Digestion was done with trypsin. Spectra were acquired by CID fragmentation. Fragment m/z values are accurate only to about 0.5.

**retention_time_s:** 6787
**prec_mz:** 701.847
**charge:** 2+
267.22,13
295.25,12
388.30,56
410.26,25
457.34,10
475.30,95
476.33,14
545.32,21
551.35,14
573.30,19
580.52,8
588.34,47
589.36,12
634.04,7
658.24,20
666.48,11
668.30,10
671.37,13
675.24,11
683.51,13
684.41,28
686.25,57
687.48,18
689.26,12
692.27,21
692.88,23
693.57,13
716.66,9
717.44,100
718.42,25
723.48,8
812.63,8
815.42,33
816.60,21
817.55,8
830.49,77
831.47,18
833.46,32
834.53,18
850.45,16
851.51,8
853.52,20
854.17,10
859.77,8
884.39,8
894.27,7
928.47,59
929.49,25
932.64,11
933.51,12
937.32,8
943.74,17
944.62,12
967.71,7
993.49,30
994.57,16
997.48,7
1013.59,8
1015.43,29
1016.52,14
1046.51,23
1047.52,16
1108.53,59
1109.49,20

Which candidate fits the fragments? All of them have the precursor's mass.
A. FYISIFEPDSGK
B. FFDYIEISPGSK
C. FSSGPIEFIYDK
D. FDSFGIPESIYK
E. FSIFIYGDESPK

FFDYIEISPGSK, candidate B.

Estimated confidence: 99%
Assignments: a2 267.22, b2 295.25, y4 388.30, b3 410.26, y5 475.30, y5 M+1 476.33, a4 545.32, b4 573.30, y6 588.34, y6 M+1 589.36, b5-H2O 668.30, b5 686.25, precursor-H2O 2+ 692.88, y7 717.44, y7 M+1 718.42, y8-H2O 812.63, b6 815.42, b6 M+1 816.60, y8 830.49, y8 M+1 831.47, b7 928.47, b7 M+1 929.49, y9 993.49, y9 M+1 994.57, b8-H2O 997.48, b8 1015.43, b8 M+1 1016.52, y10 1108.53, y10 M+1 1109.49